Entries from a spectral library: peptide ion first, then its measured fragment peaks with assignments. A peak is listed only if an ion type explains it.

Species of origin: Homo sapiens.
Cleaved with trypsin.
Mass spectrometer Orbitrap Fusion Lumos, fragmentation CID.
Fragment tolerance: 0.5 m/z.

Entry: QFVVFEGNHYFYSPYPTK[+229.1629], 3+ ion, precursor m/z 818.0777
1619.77 | 13 [b13 isotope]
1618.81 | 12 [b13]
1602.75 | 7 [b13-NH3 isotope]
1601.79 | 7 [b13-NH3]
1089.41 | 16 [y16++]
1084.56 | 6 [y7]
1039.42 | 10 [y15++ or b17++]
990.33 | 21 [y14++]
940.28 | 44 [b15++]
931.19 | 30 [b15-H2O++]
921.50 | 14 [y6 or b8]
858.79 | 9 [b14++]
849.63 | 7 [b14-H2O++]
835.48 | 21 [y5 isotope]
834.51 | 40 [y5]
766.15 | 9 [y10++ or b12++]
738.31 | 8 [y4 isotope]
737.39 | 19 [y4]
685.03 | 31 [b11++]
575.33 | 33 [y3 isotope]
574.38 | 100 [y3]
477.24 | 7 [y2]
461.27 | 15 [y6++ or b8++]
417.87 | 40 [y5++]
376.21 | 11 [y1]
287.73 | 11 [y3++]
P(correct): 0.99

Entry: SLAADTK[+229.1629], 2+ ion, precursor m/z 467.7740
735.32 | 6 [y5 isotope]
734.31 | 19 [y5]
664.27 | 3 [y4 isotope]
663.38 | 15 [y4]
593.16 | 8 [y3 isotope]
592.29 | 41 [y3]
574.30 | 4 [y3-H2O]
559.19 | 9 [b6]
477.26 | 36 [y2]
458.92 | 100 [p-H2O++]
458.12 | 12 [b5]
440.15 | 6 [b5-H2O]
377.04 | 5 [y1 isotope]
376.17 | 31 [y1]
367.80 | 27 [y5++]
358.72 | 18 [y5-H2O++]
343.10 | 25 [b4]
272.08 | 17 [b3]
201.10 | 11 [b2]
173.06 | 10 [a2]
P(correct): 0.99